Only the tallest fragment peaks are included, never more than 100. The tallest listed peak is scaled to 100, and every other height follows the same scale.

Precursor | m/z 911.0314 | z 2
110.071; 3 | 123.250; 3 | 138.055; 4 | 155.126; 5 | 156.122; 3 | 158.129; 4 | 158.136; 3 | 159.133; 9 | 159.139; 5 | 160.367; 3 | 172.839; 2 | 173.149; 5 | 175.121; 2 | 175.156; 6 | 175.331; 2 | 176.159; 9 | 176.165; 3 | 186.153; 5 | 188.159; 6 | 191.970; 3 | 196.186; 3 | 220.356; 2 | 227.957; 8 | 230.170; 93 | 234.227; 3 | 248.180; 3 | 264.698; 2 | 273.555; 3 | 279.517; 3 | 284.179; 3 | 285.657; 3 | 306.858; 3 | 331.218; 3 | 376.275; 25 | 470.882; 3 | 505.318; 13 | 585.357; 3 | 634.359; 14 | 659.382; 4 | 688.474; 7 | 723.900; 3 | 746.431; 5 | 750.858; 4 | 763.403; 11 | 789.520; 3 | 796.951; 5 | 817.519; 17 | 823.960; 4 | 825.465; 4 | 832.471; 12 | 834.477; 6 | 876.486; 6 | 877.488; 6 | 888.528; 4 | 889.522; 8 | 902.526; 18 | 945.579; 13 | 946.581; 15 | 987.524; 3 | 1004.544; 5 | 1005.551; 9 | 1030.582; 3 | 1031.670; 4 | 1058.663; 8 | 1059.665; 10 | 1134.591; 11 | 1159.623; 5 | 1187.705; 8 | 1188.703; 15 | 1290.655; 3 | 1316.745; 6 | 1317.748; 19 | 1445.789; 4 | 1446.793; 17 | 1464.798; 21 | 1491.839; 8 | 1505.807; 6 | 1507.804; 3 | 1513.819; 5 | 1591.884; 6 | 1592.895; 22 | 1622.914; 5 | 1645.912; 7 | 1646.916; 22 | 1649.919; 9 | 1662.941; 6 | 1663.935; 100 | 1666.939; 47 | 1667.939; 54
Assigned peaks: whole tag = 230.170, b1 = 331.218, y1 = 376.275, y2 = 505.318, y3 = 634.359, b2 = 688.474, y4 = 763.403, a3 = 789.520, b3 = 817.519, y5 = 876.486, y5 M+1 = 877.488, precursor-17^2 = 902.526, b4 = 945.579, b4 M+1 = 946.581, y6-17 = 987.524, y6 = 1004.544, b5 = 1058.663, b5 M+1 = 1059.665, b6 = 1187.705, b7 = 1316.745, b8 = 1445.789
Top hit: [+229.1629]-TK[+229.1629]EQLEEEK[+229.1629]
Chance of being right: 0.99
Not ruled out: none found
PTMs: a TMT 6/10/11-plex tag on the N-terminus, a TMT 6/10/11-plex tag on K2 and a TMT 6/10/11-plex tag on K9
Chemical formula: C71[13C]12H140N15[15N]3O26
Theoretical neutral mass: 1820.0500 Da
Mass error: -1.0 ppm
Intensity explained: 33%
Bond coverage: 8 of 8
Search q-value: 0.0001
Precursor neutral mass: 1820.048 Da
Stretches of unproven order: none

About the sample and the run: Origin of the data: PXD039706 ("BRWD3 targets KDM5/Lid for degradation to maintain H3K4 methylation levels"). The sample derives from Drosophila melanogaster. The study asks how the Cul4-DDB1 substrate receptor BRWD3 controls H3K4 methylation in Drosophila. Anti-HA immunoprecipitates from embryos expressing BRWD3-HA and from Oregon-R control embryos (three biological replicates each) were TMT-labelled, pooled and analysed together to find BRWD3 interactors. Peptides were generated by digestion with trypsin. Acquisition: HCD on Orbitrap Fusion.